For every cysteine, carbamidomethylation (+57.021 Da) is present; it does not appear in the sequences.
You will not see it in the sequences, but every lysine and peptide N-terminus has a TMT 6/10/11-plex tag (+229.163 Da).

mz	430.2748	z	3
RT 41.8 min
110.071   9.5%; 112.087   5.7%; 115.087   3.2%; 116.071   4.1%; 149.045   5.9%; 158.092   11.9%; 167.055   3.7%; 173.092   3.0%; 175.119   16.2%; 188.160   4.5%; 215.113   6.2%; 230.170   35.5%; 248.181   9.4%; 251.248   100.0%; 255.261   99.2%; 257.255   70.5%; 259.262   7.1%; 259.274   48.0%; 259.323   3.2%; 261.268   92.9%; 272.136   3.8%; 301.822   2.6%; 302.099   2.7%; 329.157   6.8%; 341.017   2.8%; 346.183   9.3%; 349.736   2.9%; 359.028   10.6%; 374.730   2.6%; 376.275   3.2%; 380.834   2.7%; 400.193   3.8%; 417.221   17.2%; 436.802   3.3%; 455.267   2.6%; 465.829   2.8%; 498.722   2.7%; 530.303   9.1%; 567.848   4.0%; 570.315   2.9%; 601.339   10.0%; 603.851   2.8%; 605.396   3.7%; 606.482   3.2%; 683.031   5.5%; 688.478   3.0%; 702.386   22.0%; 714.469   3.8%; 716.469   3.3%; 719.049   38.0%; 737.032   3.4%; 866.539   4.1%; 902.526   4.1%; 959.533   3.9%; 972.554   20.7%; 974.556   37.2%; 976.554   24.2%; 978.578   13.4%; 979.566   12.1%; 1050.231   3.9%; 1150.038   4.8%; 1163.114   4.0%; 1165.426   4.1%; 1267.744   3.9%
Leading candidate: KTALAGGGR
Chance of being right: 90%
Modifications: only the fixed ones | Chemical formula: C50[13C]8H103N15[15N]2O15 | Monoisotopic mass: 1287.8029 Da | Cleavages seen: 6 of 8 | Species: Mytilus galloprovincialis
What each peak is:
230.170  intact tag
702.386  y8
417.221  y5
175.119  y1
158.092  y1-NH3
601.339  y7
346.183  y4
530.303  y6
329.157  y4-NH3
215.113  y2-NH3
112.087  Imm-R-NH3
272.136  y3-NH3
400.193  y5-NH3
436.802  b4++
688.478  b2

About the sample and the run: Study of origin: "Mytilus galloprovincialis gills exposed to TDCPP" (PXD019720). Organism of origin: Mytilus galloprovincialis. Sample details: run type: fraction series; material: gills; mixed conditions: control, solvent control (acetone) and TDCPP 10 µg/L at 7 and 28 days; extract: high pH reversed-phase peptide fraction; fraction: fraction 8. Proteins were digested with trypsin. These spectra were measured on LTQ Orbitrap Elite.